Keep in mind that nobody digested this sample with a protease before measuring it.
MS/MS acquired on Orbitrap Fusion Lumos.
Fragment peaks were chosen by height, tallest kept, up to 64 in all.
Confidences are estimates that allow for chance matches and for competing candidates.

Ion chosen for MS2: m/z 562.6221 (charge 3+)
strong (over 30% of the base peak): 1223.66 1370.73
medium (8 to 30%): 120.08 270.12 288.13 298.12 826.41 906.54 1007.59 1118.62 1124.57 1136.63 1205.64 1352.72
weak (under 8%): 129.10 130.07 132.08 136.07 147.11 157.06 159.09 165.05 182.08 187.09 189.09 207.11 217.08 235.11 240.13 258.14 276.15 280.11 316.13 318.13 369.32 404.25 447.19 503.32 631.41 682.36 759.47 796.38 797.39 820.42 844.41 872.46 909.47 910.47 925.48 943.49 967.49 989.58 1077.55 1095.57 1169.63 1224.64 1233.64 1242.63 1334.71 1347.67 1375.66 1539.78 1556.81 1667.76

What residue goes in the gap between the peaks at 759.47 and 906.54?
The spacing comes out at 147.07. That corresponds to phenylalanine (F), residue mass 147.07.

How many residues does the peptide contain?
Length: 13 residues.

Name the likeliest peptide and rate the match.
EWFSETFQKVKEK, probability 99%

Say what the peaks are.
147.11 → y1
276.15 → y2
404.25 → y3
503.32 → y4
631.41 → y5
759.47 → y6
906.54 → y7
1007.59 → y8
1136.63 → y9
1223.66 → y10
1370.73 → y11
1556.81 → y12
316.13 → b2
129.10 → y1-H2O
258.14 → y2-H2O
989.58 → y8-H2O
1118.62 → y9-H2O
1205.64 → y10-H2O
1352.72 → y11-H2O
1539.78 → y12-NH3
298.12 → b2-H2O
288.13 → a2
189.09 → internal SE-CO
207.11 → internal FS-CO
217.08 → internal SE
235.11 → internal FS
318.13 → internal SET
120.08 → immonium F
159.09 → immonium W

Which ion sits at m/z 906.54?
At m/z 906.54 the ion is y7, which denotes the last 7 residues (FQKVKEK), charge 1+.

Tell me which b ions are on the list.
b2.

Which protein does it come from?
Apolipoprotein C-I (APOC1, P02654, Homo sapiens), residues 66 to 78.

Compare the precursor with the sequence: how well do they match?
Calculated m/z 562.6226 implies an error of -0.9 ppm.